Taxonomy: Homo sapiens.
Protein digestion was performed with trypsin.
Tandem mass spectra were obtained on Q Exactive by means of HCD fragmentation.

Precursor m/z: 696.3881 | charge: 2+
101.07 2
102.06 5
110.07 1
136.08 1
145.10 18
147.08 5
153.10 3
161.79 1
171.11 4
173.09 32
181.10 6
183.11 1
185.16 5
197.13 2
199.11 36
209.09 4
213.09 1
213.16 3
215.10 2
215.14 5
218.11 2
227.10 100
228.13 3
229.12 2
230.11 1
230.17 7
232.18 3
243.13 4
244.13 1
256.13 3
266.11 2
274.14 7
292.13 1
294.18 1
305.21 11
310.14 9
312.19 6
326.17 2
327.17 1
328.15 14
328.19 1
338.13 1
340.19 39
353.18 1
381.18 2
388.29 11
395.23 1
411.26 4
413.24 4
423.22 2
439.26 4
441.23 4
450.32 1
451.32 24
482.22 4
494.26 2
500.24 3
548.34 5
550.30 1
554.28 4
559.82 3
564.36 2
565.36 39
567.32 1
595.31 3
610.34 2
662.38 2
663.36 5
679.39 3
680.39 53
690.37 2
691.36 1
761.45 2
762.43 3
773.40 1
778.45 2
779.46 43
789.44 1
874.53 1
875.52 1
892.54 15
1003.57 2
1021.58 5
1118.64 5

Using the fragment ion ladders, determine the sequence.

In neutral form, the 2+ precursor at m/z 696.3881 has a mass of 1390.762 Da.

Stepping through the y ions from the C-terminus, beginning from water plus a proton (19.018):
y1 451.32: +432.30 = K(+304.21)
y2 565.36: +114.04 = N
y3 680.39: +115.03 = D
y4 779.46: +99.07 = V
y5 892.54: +113.08 = L/I
y6 1021.58: +129.04 = E
y7 1118.64: +97.06 = P
Difference between MH+ and the last y ion: 273.13 = perhaps C(+57.02) + L/I, or S + W (order unknown)

b ions in order from the N-terminus, measured from a proton (1.007):
b2 173.09: +172.08 = perhaps A + T (order unknown)
b3 274.14: +101.05 = T
b5 500.24: +226.10 = perhaps E + P (order unknown)

From these steps alone: [172.08]TPELVDNK[TMTpro]. L stands for leucine or isoleucine, which have the same mass.

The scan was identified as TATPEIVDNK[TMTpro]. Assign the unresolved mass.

172.08 = TA (calculated 172.085)
The peptide's calculated mass is 1390.763 Da.

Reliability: 0.99
Peak identities: imm E at 102.06 | a_2 at 145.10 | int TP-CO at 171.11 | b_2 at 173.09 | int TP-H2O at 181.10 | int IV-CO at 185.16 | int TP at 199.11 | int PE-H2O at 209.09 | int IV at 213.16 | int VD at 215.10 | int EI-CO at 215.14 | int PE at 227.10 | int EI at 243.13 | b_3-H2O at 256.13 | b_3 at 274.14 | whole tag at 305.21 | int TPE-H2O at 310.14 | int TPE at 328.15 | int IVD at 328.19 | int PEI at 340.19 | b_4-H2O at 353.18 | int PEIV at 439.26 | int TPEI at 441.23 | y_1 at 451.32 | b_5-H2O at 482.22 | b_5 at 500.24 | y_2-NH3 at 548.34 | int PEIVD at 554.28 | y_7++ at 559.82 | y_2 at 565.36 | b_6-H2O at 595.31 | y_3-H2O at 662.38 | y_3-NH3 at 663.36 | y_3 at 680.39 | y_4-H2O at 761.45 | y_4-NH3 at 762.43 | y_4 at 779.46 | y_5-H2O at 874.53 | y_5-NH3 at 875.52 | y_5 at 892.54 | y_6-H2O at 1003.57 | y_6 at 1021.58 | y_7 at 1118.64